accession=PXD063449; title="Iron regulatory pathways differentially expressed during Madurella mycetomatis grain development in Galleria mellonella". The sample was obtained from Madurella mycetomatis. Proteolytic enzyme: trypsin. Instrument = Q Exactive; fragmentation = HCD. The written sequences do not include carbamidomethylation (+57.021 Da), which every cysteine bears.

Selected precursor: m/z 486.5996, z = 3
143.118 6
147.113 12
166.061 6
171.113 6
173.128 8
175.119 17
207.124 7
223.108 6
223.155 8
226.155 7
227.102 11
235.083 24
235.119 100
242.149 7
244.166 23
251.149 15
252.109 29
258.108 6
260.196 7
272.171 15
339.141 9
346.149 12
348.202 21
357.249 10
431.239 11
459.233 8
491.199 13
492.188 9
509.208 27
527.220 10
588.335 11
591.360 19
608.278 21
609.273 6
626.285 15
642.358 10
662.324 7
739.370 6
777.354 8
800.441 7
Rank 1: NHSSTVLQPHLPK (confidence 99%)
PTMs: none | Calculated monoisotopic mass: 1456.7787 Da | Matched intensity: 42% | Cleavages seen: 9 of 12 | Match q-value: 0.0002 | Protein match: Cullin-associated NEDD8-dissociated protein 1, C-terminal part (MMYC01_205763, A0A175W2L0) | Protein positions: 622-634 | Protein's organism: Madurella mycetomatis | Precursor neutral mass: 1456.777 Da
Assignments:
143.118 6 none
147.113 12 y1+
166.061 6 none
171.113 6 none
173.128 8 none
175.119 17 none
207.124 7 none
223.108 6 none
223.155 8 none
226.155 7 y2-H2O+
227.102 11 none
235.083 24 b2-NH3+
235.119 100 none
242.149 7 none
244.166 23 y2+
251.149 15 none
252.109 29 b2+
258.108 6 none
260.196 7 none
272.171 15 none
339.141 9 b3+
346.149 12 none
348.202 21 PHL internal
357.249 10 y3+
431.239 11 none
459.233 8 none
491.199 13 none
492.188 9 none
509.208 27 b5-H2O+
527.220 10 b5+
588.335 11 none
591.360 19 y5+
608.278 21 b6-H2O+
609.273 6 none
626.285 15 b6+
642.358 10 none
662.324 7 none
739.370 6 b7+
777.354 8 none
800.441 7 none